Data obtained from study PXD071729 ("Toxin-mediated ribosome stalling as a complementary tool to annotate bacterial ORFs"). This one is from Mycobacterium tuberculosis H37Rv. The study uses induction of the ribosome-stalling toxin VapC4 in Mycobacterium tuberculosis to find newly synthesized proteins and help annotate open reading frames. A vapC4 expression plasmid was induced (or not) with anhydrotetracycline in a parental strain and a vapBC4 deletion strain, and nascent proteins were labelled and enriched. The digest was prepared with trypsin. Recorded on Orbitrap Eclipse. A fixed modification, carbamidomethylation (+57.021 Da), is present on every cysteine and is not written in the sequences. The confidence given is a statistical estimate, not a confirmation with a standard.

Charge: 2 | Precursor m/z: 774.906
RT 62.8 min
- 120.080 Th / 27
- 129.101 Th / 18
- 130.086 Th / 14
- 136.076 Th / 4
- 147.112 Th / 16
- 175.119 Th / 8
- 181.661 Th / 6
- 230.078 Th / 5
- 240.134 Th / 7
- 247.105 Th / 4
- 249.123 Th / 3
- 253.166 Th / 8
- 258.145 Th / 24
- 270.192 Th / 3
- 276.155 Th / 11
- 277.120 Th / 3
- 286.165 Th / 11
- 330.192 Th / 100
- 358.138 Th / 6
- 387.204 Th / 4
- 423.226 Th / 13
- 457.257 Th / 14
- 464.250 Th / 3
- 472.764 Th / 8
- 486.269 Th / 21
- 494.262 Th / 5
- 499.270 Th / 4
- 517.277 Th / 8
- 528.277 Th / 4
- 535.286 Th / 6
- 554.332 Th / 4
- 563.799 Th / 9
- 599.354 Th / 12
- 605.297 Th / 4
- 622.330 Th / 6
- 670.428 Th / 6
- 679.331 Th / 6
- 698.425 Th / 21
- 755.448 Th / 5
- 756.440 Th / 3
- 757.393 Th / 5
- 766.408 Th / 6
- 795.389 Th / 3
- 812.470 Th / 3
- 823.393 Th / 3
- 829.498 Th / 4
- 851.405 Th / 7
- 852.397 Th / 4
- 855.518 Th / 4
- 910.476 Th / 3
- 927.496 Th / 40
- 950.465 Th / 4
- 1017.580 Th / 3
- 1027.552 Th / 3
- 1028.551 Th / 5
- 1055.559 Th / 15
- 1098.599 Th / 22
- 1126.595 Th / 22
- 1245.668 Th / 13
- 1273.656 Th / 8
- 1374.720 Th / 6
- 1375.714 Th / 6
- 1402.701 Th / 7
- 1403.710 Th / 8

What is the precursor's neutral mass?
Neutral mass = 2 × (m/z − 1.00728) = 1547.797 Da.

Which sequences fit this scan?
{"LRTDLVGGDQAFEK": "99%"}

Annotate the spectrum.
immonium F	120.080
y1-H2O	129.101
y1-NH3	130.086
y1	147.112
GGD internal	230.078
FE-CO internal	249.123
b2-NH3	253.166
y2-H2O	258.145
b2	270.192
y2	276.155
FE internal	277.120
GGDQ internal	358.138
y3	423.226
b9²⁺	464.250
b4	486.269
y4	494.262
b10²⁺	528.277
b11²⁺	563.799
b5	599.354
y5-NH3	605.297
y5	622.330
a6	670.428
b6	698.425
b7	755.448
p-NH3²⁺	766.408
b8	812.470
y8	851.405
b9-NH3	910.476
b9	927.496
y9	950.465
a10	1027.552
b10	1055.559
a11	1098.599
b11	1126.595
a12	1245.668
b12	1273.656
b13	1402.701
b13 isotope	1403.710

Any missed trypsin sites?
Missed cleavages: 1; C-terminal to R2.

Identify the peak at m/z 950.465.
The ion y9 gives the peak at m/z 950.465; it corresponds to the last 9 residues (VGGDQAFEK), charge 1+.

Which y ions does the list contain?
y1, y2, y3, y4, y5, y8 and y9.

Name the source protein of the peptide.
Small ribosomal subunit protein uS4 (rpsD, P9WH35), residues 15 to 28.